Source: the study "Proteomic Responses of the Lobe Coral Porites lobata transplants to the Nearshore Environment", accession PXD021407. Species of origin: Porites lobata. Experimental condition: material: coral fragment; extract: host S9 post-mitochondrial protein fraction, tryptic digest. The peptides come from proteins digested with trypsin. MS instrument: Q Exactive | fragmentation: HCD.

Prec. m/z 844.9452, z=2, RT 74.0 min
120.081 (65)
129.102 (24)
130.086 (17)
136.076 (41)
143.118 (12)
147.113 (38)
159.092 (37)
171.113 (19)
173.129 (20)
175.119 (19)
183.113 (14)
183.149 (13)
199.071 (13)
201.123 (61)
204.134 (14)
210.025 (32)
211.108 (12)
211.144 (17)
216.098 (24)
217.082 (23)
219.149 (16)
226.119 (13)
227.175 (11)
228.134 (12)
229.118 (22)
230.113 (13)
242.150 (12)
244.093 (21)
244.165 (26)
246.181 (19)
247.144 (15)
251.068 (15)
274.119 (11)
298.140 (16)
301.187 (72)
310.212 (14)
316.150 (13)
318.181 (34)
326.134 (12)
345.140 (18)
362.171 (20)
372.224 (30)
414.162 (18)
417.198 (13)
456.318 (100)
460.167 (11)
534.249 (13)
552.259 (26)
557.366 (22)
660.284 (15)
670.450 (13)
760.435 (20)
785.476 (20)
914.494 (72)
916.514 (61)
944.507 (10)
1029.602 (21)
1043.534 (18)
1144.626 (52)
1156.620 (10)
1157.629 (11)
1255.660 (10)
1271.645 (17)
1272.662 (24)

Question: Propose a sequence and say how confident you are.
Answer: LSDTQDIMDLTPLVK
Conf.: 99%

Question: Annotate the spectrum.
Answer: y4 at 456.318 | b2 at 201.123 | y8 at 916.514 | y10 at 1144.626 | y1 at 147.113 | y1-H2O at 129.102 | y5 at 557.366 | y9 at 1029.602 | y7 at 785.476 | a2 at 173.129 | y2 at 246.181 | internal-DTQ at 345.140 | y1-NH3 at 130.086 | b3-H2O at 298.140 | b6 at 660.284 | b2-H2O at 183.113 | internal-PLV at 310.212 | y6 at 670.450 | b3 at 316.150 | b4 at 417.198 | internal-DTQD at 460.167 | y11-NH3 at 1255.660

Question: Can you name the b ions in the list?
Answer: b2, b3, b4 and b6.

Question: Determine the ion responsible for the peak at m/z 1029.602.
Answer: You are looking at y9 at m/z 1029.602, which corresponds to the last 9 residues (IMDLTPLVK), charge 1+.

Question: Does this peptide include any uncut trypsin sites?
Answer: No missed cleavages.